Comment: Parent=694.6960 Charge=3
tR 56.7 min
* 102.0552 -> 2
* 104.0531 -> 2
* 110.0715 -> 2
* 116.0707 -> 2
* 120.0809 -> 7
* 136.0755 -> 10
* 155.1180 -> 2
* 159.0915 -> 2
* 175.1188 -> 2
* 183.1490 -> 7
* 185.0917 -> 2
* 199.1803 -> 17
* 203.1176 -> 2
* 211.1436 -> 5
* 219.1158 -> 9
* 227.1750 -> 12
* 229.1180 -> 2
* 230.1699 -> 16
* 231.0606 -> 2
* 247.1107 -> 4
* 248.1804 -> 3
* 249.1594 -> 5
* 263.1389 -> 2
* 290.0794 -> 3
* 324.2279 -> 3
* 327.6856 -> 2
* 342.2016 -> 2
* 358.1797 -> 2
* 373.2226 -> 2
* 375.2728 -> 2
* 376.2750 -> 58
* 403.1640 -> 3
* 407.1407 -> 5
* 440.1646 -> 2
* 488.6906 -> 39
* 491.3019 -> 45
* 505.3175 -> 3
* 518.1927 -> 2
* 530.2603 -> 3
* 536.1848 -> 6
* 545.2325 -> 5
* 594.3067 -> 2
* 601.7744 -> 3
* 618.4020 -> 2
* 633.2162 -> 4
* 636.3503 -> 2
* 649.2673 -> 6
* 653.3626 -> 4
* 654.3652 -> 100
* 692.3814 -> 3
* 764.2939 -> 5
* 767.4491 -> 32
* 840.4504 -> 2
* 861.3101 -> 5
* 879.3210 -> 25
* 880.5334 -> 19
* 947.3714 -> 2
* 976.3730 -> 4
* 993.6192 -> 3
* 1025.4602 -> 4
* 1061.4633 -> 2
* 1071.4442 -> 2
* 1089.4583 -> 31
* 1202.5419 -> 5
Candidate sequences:
#1 M[Oxidation]VC[Carbamidomethyl]ELDDPLILIYDK[TMT6plex] - very high
Modified residues: oxidation on M1, carbamidomethylation on C3 and a TMT 6/10/11-plex tag on K15; Theoretical neutral mass: 2081.0628 Da; Precursor error: +1.6 ppm; Backbone bonds with an ion: 13 of 14; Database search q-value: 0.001; Protein: Chaperonin GroEL (groL, A0A6P1ZMB9); Taxon: Oceanidesulfovibrio marinus; Measured neutral mass: 2081.066 Da; Order taken from the database: M1-V2
Peak labels:
- y1, 376.2750
- y2, 491.3019
- y3, 654.3652
- y3 2+, 327.6856
- y4, 767.4491
- y5, 880.5334
- y6, 993.6192
- b2, 247.1107
- b3, 407.1407
- b4, 536.1848
- b5, 649.2673
- b6, 764.2939
- b7, 879.3210
- b8, 976.3730
- b9, 1089.4583
- b10, 1202.5419
- y3-H2O, 636.3503
- b7-H2O, 861.3101
- b9-CH4SO, 1025.4602
- b9-H2O, 1071.4442
- a2, 219.1158
- a9, 1061.4633
- int(PL-CO), 183.1490
- int(LI-CO), 199.1803
- int(PL), 211.1436
- int(LI), 227.1750
- int(LD), 229.1180
- int(DD), 231.0606
- int(C[Carbamidomethyl]E), 290.0794
- int(PLI), 324.2279
- int(C[Carbamidomethyl]EL), 403.1640
- int(C[Carbamidomethyl]ELD), 518.1927
- imm(E), 102.0552
- imm(M), 104.0531
- imm(Y), 136.0755
- tag ion, 230.1699

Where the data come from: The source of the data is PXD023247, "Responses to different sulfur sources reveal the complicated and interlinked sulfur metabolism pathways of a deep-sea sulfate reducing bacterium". Species of origin: Oceanidesulfovibrio marinus. Sample conditions: run type: fraction series; strain: CS1; material: cells. Proteins were subjected to digestion with trypsin. How were the spectra acquired? On Q Exactive Plus, using HCD.